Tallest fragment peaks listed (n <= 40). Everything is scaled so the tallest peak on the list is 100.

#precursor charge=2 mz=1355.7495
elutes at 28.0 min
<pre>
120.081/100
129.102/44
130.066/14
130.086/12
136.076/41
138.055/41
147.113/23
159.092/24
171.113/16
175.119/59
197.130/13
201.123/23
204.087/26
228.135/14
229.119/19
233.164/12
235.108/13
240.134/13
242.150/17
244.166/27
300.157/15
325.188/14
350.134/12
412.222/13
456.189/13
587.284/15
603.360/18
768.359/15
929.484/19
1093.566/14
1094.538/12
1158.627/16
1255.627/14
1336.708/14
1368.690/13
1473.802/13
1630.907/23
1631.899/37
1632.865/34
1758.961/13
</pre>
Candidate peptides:
  SPINVESLLDGLNSLVLDLDFPALR (weak, 60%)
  NLVAELRSISEHRPPPQAQKKPSK (very weak, 15%)
The fragments do not clearly separate these candidates.
Observed mass: 2709.484 Da
Fragment ions (best match): 175.119 -> y1, 603.360 -> y5, 412.222 -> b4, 929.484 -> y8-NH3, 325.188 -> int(PIN), 120.081 -> immonium F

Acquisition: Recorded for this sample: strain: H9c2. enzyme=trypsin. The fragments were produced by HCD.